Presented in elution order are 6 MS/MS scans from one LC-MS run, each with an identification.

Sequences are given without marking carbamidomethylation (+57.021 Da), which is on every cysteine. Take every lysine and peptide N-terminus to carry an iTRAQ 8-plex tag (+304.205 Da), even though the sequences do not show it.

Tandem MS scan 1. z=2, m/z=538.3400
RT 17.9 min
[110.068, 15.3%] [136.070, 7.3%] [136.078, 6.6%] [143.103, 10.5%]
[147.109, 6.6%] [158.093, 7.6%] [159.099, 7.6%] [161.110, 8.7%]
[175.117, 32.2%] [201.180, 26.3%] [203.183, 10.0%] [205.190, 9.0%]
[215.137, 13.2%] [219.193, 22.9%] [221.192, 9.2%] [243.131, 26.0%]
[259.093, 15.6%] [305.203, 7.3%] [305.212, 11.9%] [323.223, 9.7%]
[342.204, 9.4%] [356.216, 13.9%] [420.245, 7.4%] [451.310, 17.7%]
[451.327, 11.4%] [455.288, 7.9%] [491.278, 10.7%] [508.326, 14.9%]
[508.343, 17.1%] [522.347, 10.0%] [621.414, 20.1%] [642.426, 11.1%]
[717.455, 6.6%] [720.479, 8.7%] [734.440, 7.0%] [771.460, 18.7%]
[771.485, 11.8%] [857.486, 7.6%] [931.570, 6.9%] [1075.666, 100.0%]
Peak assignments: 158.09 -> y1-NH3, 175.12 -> y1, 305.21 -> intact tag, 491.28 -> b2, 642.43 -> y6, 717.46 -> b4
Top hit: EGIIALR (fairly high, 90%)
Protein: T-complex protein 1 subunit zeta (Ahy_A04g017088, A0A445D9Y2)
Location: 311-317
Precursor neutral mass: 1074.665 Da

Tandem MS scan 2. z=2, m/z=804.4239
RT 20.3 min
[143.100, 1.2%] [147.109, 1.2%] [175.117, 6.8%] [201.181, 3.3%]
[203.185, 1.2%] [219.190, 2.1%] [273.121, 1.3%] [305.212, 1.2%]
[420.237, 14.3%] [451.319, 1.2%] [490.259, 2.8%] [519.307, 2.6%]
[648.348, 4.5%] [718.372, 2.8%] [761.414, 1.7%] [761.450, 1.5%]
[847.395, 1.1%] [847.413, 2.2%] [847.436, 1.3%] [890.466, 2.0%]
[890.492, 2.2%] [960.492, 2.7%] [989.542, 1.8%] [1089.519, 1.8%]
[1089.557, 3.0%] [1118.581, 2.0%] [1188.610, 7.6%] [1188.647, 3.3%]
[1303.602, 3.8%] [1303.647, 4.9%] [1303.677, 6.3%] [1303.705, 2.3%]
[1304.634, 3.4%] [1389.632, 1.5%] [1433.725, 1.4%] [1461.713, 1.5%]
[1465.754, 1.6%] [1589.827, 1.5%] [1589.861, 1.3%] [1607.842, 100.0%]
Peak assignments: 175.12 -> y1, 273.12 -> y2-NH3, 305.21 -> intact tag, 420.24 -> b1, 490.26 -> y4, 519.31 -> b2, 648.35 -> b3, 718.37 -> y6, 847.41 -> y7, 890.47 -> b5, 960.49 -> y8, 989.54 -> b6, 1118.58 -> b7, 1188.61 -> y10, 1433.73 -> b10, 1607.84 -> p
Top hit: DVEIEVETVDR (high, 99%)
Precursor neutral mass: 1606.833 Da

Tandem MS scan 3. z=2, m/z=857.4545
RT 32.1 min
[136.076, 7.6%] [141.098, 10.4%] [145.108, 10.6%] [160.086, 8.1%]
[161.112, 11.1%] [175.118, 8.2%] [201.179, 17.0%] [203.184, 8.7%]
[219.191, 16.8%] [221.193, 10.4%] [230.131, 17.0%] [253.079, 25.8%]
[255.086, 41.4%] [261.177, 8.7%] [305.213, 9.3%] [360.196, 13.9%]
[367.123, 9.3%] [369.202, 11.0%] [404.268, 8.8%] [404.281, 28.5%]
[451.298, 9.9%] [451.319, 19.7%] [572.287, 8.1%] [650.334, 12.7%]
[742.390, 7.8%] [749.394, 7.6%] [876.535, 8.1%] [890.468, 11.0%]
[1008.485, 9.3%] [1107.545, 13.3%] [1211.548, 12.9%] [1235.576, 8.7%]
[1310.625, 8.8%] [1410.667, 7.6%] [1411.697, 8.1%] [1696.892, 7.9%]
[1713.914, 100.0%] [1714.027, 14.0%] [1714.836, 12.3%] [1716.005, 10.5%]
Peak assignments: 136.08 -> immonium Y, 175.12 -> y1, 305.21 -> intact tag, 404.28 -> b1, 650.33 -> y5, 1211.55 -> y10, 1310.63 -> y11, 1713.91 -> p
Top hit: VVAVEFDTYPNR (fairly high, 90%)
Precursor neutral mass: 1712.894 Da

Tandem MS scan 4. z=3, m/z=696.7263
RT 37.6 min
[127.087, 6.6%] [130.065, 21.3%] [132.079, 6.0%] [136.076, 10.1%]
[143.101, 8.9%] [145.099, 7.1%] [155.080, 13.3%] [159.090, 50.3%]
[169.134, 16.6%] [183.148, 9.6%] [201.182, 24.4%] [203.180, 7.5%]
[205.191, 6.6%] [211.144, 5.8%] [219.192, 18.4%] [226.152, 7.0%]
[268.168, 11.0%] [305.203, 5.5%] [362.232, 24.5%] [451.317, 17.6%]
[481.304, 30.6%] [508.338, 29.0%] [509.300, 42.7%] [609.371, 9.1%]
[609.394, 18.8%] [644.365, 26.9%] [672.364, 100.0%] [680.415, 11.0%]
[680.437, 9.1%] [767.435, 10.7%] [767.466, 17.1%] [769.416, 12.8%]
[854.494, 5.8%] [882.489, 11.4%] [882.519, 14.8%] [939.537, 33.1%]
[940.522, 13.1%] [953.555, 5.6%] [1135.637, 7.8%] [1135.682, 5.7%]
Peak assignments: 127.09 -> GP-CO internal, 136.08 -> immonium Y, 155.08 -> GP internal, 159.09 -> immonium W, 183.15 -> PL-CO internal, 211.14 -> PL internal, 305.20 -> y3^2, 362.23 -> b1, 451.32 -> y1, 481.30 -> a2, 508.34 -> y2, 509.30 -> b2, 609.39 -> y3, 644.37 -> a3, 672.36 -> b3, 680.42 -> y4, 767.47 -> y5, 769.42 -> b4, 882.49 -> b5, 939.54 -> b6, 953.56 -> y6, 1135.64 -> b8
Top hit: GFYPLGPVWSATGK (high, 99%)
Precursor neutral mass: 2087.157 Da

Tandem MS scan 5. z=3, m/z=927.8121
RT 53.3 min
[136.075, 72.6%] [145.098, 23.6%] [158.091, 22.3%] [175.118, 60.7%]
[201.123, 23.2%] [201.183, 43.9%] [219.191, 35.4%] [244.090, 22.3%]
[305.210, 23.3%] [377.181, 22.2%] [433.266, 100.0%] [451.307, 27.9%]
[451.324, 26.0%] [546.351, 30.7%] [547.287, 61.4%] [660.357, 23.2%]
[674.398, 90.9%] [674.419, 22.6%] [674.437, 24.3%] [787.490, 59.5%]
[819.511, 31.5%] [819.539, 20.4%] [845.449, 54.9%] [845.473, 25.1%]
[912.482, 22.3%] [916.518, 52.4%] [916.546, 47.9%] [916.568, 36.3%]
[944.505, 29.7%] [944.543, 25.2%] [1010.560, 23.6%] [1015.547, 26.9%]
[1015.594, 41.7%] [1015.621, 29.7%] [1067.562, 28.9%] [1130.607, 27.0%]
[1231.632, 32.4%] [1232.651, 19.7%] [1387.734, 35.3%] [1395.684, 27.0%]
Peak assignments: 136.08 -> immonium Y, 158.09 -> y1-NH3, 175.12 -> y1, 201.12 -> LS internal, 244.09 -> DQ internal, 305.21 -> intact tag, 377.18 -> y3, 433.27 -> b1, 546.35 -> b2, 547.29 -> y5, 660.36 -> y6, 674.42 -> b3, 787.49 -> b4, 845.45 -> y8, 916.55 -> b5, 944.51 -> y9, 1015.55 -> y10, 1015.62 -> b6, 1231.63 -> y12, 1387.73 -> b9
Top hit: QLQIEVDQEYSEAVNAIGLSDR (high, 99%)
Precursor neutral mass: 2780.414 Da

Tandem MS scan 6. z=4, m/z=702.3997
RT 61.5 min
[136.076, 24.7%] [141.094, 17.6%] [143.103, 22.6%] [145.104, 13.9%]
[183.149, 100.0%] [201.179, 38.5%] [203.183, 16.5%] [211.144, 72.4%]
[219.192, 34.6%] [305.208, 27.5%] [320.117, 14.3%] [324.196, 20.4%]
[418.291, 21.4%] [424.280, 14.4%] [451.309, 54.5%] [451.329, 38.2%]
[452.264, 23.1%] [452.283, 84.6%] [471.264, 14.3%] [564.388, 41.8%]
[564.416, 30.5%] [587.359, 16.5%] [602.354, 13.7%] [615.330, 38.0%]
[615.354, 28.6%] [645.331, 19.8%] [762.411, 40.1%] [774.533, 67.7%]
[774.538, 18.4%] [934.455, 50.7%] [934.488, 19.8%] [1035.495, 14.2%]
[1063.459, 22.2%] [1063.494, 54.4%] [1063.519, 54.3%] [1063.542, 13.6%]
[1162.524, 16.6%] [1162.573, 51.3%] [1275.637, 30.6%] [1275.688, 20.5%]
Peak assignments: 136.08 -> immonium Y, 424.28 -> a1, 451.31 -> y1, 452.28 -> b1, 587.36 -> a2, 615.35 -> b2, 762.41 -> b3, 774.54 -> y4, 934.46 -> b5, 1063.49 -> b6, 1162.57 -> b7, 1275.64 -> b8
Top hit: FYFGDEVLPLFETGIPLLK (high, 99%)
Precursor neutral mass: 2805.570 Da

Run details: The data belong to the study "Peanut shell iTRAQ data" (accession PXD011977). The biological material was derived from Arachis hypogaea. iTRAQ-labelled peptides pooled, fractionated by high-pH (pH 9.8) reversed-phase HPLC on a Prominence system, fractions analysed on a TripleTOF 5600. Sample conditions: run type: fraction series; material: shell; extract: high-pH reversed-phase peptide fraction; itraq channels: mixed treatment conditions. Proteins were digested with trypsin. Spectrometer: TripleTOF 5600.